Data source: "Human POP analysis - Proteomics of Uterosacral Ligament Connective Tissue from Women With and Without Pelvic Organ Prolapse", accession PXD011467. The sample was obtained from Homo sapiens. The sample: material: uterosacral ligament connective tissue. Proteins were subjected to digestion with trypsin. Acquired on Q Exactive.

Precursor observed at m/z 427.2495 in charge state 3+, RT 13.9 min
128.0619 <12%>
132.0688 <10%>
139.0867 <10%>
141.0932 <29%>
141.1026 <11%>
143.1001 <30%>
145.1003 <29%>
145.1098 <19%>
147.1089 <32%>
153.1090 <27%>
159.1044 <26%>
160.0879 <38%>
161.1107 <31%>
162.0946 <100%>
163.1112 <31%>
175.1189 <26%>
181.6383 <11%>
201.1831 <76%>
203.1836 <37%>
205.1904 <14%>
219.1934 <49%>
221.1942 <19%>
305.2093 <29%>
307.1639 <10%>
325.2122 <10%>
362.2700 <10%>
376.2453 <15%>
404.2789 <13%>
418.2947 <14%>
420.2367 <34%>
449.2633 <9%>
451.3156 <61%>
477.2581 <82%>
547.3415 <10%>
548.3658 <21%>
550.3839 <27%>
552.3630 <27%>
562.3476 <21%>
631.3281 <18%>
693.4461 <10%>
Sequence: [iTRAQ8plex]-N[Deamidated]GPGPTK[iTRAQ8plex] (99%)
Modifications: an iTRAQ 8-plex tag on the N-terminus, deamidation on N1 and an iTRAQ 8-plex tag on K7; Elemental formula: C42[13C]14H94N14[15N]2O17; Error: -9.9 ppm; Explained intensity: 25%; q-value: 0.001; Protein: Fibronectin (FN1, P02751); Position in protein: 1671-1677; Protein's organism: Homo sapiens; Order not fixed by the main ion series: P3-G4
Assigned peaks:
128.0619 <12%> [?]
132.0688 <10%> [?]
139.0867 <10%> [?]
141.0932 <29%> [?]
141.1026 <11%> [?]
143.1001 <30%> [?]
145.1003 <29%> [?]
145.1098 <19%> [?]
147.1089 <32%> [?]
153.1090 <27%> [?]
159.1044 <26%> [?]
160.0879 <38%> [?]
161.1107 <31%> [?]
162.0946 <100%> [?]
163.1112 <31%> [?]
175.1189 <26%> [?]
181.6383 <11%> [?]
201.1831 <76%> [?]
203.1836 <37%> [?]
205.1904 <14%> [?]
219.1934 <49%> [?]
221.1942 <19%> [?]
305.2093 <29%> [tag ion]
307.1639 <10%> [?]
325.2122 <10%> [y3^2+]
362.2700 <10%> [?]
376.2453 <15%> [?]
404.2789 <13%> [?]
418.2947 <14%> [?]
420.2367 <34%> [b1]
449.2633 <9%> [a2]
451.3156 <61%> [y1]
477.2581 <82%> [b2]
547.3415 <10%> [?]
548.3658 <21%> [?]
550.3839 <27%> [?]
552.3630 <27%> [y2]
562.3476 <21%> [?]
631.3281 <18%> [b4]
693.4461 <10%> [?]